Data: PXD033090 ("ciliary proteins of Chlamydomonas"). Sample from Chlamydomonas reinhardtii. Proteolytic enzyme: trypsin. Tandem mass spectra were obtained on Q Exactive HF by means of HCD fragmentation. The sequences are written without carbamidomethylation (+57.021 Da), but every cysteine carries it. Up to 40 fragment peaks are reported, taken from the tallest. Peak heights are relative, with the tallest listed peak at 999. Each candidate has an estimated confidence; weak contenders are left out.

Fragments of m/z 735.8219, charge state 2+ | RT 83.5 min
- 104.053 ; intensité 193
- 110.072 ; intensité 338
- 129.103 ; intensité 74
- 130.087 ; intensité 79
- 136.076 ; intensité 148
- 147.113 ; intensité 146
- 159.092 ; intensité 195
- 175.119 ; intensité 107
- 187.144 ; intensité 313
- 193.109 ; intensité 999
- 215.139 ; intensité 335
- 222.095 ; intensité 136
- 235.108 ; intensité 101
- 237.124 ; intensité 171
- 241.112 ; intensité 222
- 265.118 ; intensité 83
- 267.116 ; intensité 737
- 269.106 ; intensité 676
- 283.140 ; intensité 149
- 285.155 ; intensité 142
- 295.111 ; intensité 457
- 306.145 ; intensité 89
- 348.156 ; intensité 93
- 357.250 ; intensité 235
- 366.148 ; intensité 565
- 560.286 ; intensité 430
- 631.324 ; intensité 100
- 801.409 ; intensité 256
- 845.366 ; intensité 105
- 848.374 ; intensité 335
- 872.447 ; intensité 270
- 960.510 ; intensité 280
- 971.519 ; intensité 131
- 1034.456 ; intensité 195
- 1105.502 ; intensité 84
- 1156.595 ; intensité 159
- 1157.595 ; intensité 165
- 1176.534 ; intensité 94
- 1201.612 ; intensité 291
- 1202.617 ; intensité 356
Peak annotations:
y1 +K: 147.113
y5: 560.286
y6 +A: 631.324
y8 +GC: 848.374
y9 +W: 1034.456
y10 +A: 1105.502
y11 +A: 1176.534
b2 +MY: 295.111
b3 +A: 366.148
y1-H2O: 129.103
y1-NH3: 130.087
a2: 267.116
int. APN: 283.140
int. YAA: 306.145
immonium M: 104.053
immonium Y: 136.076
immonium W: 159.092
Proposed sequence: MYAAWGCAPNAMK
Probability: 99%
Calculated mass: 1469.6254 Da | Precursor mass error: +2.6 ppm | From protein: Flagellar associated protein (CHLRE_14g614850v5, A0A2K3CXH6) | Position in protein: 562-574 | Taxon: Chlamydomonas reinhardtii | Observed mass: 1469.629 Da